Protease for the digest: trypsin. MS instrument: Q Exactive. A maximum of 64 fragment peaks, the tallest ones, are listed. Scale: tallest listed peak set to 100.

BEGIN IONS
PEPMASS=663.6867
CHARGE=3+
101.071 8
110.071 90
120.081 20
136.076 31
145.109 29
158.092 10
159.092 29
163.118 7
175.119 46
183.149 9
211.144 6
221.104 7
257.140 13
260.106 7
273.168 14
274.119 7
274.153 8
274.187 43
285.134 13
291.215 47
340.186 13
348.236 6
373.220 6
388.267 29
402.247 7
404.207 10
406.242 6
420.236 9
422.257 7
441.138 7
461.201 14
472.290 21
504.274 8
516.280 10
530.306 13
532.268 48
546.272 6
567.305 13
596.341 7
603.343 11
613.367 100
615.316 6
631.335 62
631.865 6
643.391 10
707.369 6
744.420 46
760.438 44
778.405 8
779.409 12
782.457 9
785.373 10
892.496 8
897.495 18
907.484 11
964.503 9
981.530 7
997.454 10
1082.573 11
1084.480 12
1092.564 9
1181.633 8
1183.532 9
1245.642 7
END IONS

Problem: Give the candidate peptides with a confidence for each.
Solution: [+144.1021]-QMQVLYGQHFPIEVR
Match confidence: almost certain

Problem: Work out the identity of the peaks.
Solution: 101.071 = imm. Q; 110.071 = imm. H; 120.081 = imm. F; 136.076 = imm. Y; 145.109 = tag ion; 158.092 = y(1)-NH3+; 175.119 = y(1)+; 183.149 = internal PI-CO; 211.144 = internal PI; 257.140 = internal HF-CO; 260.106 = internal MQ; 273.168 = b(1)+; 274.187 = y(2)+; 285.134 = internal HF; 340.186 = internal PIE; 404.207 = b(2)+; 504.274 = a(3)+; 532.268 = b(3)+; 596.341 = y(5)-NH3+; 603.343 = a(4)+; 613.367 = y(5)+; 615.316 = b(9)++; 631.335 = b(4)+; 744.420 = b(5)+; 760.438 = y(6)+; 897.495 = y(7)+; 907.484 = b(6)+; 964.503 = b(7)+; 1082.573 = y(9)+; 1092.564 = b(8)+; 1245.642 = y(10)+